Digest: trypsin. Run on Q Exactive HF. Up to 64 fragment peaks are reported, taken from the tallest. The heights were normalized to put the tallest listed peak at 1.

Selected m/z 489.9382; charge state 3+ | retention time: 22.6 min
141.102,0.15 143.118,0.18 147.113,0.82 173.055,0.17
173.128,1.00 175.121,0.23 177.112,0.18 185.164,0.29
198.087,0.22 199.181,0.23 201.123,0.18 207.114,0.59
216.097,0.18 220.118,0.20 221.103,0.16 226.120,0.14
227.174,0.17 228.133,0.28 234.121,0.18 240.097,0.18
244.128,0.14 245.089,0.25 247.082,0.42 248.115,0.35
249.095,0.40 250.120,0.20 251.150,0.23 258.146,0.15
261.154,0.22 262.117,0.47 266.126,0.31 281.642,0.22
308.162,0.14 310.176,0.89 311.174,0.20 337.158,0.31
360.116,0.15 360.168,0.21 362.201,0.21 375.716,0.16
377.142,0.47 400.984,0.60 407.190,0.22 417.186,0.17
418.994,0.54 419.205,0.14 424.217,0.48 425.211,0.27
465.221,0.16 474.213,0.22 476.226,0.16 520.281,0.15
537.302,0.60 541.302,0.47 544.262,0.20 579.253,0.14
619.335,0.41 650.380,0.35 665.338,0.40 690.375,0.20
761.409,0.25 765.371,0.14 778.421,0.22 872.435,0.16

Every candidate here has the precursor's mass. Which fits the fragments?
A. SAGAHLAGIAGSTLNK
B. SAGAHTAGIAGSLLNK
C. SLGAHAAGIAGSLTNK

Choice C, SLGAHAAGIAGSLTNK. Tally of matched b and y ions: 8 for A, 3 for B and 10 for C.

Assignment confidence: secure, 99%
Interpreted peaks:
| m/z | ion |
|---|---|
| 147.113 | y1 |
| 173.128 | a2 |
| 198.087 | internal AGS-18 |
| 201.123 | b2 |
| 216.097 | internal AGS |
| 244.128 | y2-17 |
| 258.146 | b3 |
| 261.154 | y2 |
| 266.126 | internal GAH |
| 310.176 | y6^2+ |
| 311.174 | b4-18 |
| 362.201 | y3 |
| 619.335 | y6 |
| 665.338 | b8 |
| 690.375 | y7 |
| 778.421 | b9 |